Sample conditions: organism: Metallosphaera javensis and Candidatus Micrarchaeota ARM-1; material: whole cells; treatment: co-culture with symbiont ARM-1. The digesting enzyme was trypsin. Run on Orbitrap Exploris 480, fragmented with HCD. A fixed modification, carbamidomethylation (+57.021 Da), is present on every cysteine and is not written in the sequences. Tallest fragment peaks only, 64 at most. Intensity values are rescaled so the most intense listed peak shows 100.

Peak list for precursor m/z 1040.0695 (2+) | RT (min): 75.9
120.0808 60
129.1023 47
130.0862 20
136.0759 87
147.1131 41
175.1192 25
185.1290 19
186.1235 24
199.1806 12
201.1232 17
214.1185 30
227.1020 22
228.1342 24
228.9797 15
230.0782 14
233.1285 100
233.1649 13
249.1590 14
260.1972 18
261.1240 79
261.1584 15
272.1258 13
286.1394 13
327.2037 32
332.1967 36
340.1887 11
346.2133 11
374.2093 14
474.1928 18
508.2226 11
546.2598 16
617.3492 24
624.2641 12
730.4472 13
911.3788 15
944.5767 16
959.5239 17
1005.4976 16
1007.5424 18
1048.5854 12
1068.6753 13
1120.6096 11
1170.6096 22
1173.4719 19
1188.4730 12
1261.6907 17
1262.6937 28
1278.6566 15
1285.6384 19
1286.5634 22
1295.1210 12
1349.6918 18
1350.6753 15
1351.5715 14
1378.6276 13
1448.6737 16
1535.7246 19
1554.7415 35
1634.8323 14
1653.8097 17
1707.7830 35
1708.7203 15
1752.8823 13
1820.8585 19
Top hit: DNIPFHAVILPAMLLASEK (weak); or KVTVIMPSHGRHLDGIYR (very weak)
Different peptides fit this precursor.
Fragment matches (top candidate): 120.0808 = immonium F, 129.1023 = y1-H2O, 130.0862 = y1-NH3, 147.1131 = y1, 230.0782 = b2, 959.5239 = y9, 1007.5424 = b9, 1120.6096 = b10